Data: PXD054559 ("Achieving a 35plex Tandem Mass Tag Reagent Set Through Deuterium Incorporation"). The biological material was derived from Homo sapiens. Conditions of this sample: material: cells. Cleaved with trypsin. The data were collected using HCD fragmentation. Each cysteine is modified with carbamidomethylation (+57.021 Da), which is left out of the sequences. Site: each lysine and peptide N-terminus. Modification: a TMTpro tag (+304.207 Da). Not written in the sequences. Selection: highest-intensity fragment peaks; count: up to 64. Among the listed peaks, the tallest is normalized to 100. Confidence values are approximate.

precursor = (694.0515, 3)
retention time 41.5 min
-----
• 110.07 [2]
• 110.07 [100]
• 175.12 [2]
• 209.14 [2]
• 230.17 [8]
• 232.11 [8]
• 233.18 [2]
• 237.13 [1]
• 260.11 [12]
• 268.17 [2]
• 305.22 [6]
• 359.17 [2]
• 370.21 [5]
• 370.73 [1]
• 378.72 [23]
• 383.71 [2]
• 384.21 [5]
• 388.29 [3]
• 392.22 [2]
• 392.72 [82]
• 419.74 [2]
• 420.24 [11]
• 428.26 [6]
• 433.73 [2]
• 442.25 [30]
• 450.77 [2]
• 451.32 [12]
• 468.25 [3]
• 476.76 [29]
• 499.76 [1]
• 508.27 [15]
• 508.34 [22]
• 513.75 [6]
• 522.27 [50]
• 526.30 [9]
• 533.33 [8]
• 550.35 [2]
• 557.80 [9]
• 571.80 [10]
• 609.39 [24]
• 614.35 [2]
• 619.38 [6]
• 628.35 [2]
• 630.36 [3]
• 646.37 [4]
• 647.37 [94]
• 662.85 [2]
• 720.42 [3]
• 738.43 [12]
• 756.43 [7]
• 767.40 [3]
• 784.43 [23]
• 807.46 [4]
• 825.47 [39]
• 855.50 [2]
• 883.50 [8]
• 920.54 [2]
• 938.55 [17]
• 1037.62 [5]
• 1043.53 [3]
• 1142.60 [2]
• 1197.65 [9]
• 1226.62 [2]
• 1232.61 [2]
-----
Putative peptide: DLNHVCVISETGK (firm)
Modified residues: only the fixed ones
Chemical formula: C77[13C]14H152N20[15N]4O28S
Monoisotopic mass: 2079.1280 Da
Backbone bonds with an ion: 12 of 12
Taxon: Homo sapiens
Observed mass: 2079.133 Da
Order taken from the database: none
What each peak is:
110.07,Imm-H
647.37,b3
392.72,b4^2+
522.27,b6^2+
825.47,y5
442.25,b5^2+
609.39,y3
784.43,b4
508.34,y2
938.55,y6
451.32,y1
738.43,y4
260.11,int. VC
420.24,b1
571.80,b7^2+
1197.65,y8
232.11,int. VC-CO
883.50,b5
533.33,b2
756.43,a4
513.75,b6-NH3^2+
619.38,a3
305.22,tag ion
1037.62,y7
384.21,b4-NH3^2+
807.46,y5-H2O
767.40,b4-NH3
720.42,y4-H2O
1043.53,b6
662.85,b9-H2O^2+
920.54,y6-H2O
433.73,b5-NH3^2+
359.17,int. VCV
209.14,int. HV-CO
855.50,a5
628.35,b8^2+
383.71,b4-H2O^2+
1142.60,b7
237.13,int. HV